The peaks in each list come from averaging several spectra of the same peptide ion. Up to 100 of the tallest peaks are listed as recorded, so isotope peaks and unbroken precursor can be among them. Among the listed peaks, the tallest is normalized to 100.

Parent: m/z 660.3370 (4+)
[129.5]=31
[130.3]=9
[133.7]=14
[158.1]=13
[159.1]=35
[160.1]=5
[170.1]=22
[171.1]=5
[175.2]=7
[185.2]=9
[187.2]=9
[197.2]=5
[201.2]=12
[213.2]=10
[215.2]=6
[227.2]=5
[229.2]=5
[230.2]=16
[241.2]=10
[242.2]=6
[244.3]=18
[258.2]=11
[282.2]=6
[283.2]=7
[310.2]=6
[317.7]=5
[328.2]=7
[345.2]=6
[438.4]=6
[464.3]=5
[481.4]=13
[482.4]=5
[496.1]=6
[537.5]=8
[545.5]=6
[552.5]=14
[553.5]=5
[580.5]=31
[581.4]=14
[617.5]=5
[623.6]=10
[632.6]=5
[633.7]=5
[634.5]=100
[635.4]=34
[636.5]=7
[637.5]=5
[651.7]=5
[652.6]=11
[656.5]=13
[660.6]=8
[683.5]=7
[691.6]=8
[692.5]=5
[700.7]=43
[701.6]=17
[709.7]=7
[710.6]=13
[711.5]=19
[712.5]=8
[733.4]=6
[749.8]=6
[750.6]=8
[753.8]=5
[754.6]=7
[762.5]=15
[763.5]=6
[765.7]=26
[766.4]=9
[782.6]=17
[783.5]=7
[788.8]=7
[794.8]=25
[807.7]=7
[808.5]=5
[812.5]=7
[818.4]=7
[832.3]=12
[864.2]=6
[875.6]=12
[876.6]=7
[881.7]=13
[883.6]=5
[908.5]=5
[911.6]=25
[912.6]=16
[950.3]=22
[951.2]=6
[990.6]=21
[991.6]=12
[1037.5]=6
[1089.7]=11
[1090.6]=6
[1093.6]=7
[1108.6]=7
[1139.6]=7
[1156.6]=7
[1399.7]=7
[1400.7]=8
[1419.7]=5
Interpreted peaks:
- y1, 175.2
- y4, 537.5
- y5, 634.5
- y6, 762.5
- y7, 875.6
- y8, 990.6
- y9, 1089.7
- y11^2, 652.6
- y14^2, 832.3
- y15^2, 881.7
- y16^2, 950.3
- y20^3, 765.7
- y21^3, 794.8
- b2, 258.2
- b2^2, 129.5
- b3, 345.2
- b20^3, 750.6
- y1-NH3, 158.1
- y5-NH3, 617.5
- b14-H2O^2, 766.4
- a2, 230.2
- imm W, 159.1
- y5+i, 635.4
- y6+i, 763.5
- y7+i, 876.6
- y8+i, 991.6
- y9+i, 1090.6
Leading candidate: WASPANIHVEDDTLVDLKPFSQR
Conf.: 99%
Mods: none
Intensity explained: 42%
Cleavages seen: 14 of 22
Order not fixed by the main ion series: W1-A2, P4-I7, E10-D12, T13-L14, S21-Q22

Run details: Material from Zea mays was analysed. For these spectra the fragmentation method was HCD. Fragments were measured at unit resolution, so match them within 0.5 m/z.